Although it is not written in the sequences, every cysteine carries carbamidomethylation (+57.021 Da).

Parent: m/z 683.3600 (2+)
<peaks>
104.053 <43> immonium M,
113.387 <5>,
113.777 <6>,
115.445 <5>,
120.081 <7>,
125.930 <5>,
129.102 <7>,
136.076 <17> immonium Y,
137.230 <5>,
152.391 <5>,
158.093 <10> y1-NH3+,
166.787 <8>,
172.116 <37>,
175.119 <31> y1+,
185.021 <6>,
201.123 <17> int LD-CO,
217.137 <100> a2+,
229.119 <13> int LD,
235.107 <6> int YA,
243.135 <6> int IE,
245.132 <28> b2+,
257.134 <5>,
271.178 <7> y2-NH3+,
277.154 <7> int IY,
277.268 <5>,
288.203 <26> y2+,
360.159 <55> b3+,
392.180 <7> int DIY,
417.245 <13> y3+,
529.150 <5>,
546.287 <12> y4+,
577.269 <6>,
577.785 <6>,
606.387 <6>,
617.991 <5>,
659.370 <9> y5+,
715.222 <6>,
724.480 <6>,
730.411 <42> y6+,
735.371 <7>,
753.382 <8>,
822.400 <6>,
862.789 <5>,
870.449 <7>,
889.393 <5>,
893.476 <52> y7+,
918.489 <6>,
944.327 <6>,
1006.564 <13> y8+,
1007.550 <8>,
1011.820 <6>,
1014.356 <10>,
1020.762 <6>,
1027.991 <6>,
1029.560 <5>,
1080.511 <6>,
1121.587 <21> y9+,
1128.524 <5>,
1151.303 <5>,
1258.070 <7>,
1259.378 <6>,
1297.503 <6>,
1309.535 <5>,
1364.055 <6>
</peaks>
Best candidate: MLDIYAIEELR
Confidence: confident
Modifications: none; Formula: C61H100N14O19S; Observed mass: 1364.705 Da

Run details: This one is from Homo sapiens. Conditions of this sample: clinical group: histologically normal; time: adult; material: monocytes; extract: basic reversed-phase peptide fractionation; method: basic reversed-phase fractionation, LTQ Orbitrap Velos; fraction: 24. The experiment used HCD for fragmentation.